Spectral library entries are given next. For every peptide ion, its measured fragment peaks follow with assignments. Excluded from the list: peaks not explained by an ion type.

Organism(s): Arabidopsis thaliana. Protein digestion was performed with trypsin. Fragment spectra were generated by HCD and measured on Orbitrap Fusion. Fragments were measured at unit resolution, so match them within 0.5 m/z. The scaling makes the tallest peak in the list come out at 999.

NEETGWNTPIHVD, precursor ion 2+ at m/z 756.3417
216.04 | 743 a2,
226.04 | 459 b2-H2O,
233.07 | 91 y2,
244.07 | 999 b2,
356.12 | 194 b3-NH3,
370.18 | 617 y3,
371.24 | 190 y3 isotope,
373.17 | 509 b3,
374.18 | 118 b3 isotope,
456.24 | 105 b4-H2O,
457.13 | 134 b4-NH3,
474.14 | 132 b4,
513.12 | 112 b5-H2O,
514.21 | 206 b5-NH3,
562.35 | 90 y5-H2O,
580.31 | 801 y5,
581.35 | 333 y5 isotope,
681.44 | 446 y6,
682.27 | 184 y6 isotope,
700.21 | 101 b6-NH3,
778.35 | 216 y7-NH3,
795.42 | 457 y7,
796.52 | 258 y7 isotope,
981.47 | 294 y8,
1021.44 | 118 y9-NH3,
1038.44 | 611 y9,
1039.47 | 283 y9 isotope,
1121.54 | 121 y10-H2O,
1139.50 | 594 y10,
1140.45 | 332 y10 isotope,
1250.57 | 97 y11-H2O,
1251.56 | 105 y11-NH3 or a11,
1268.50 | 270 y11,
1269.58 | 169 y11 isotope
Reliability: near certain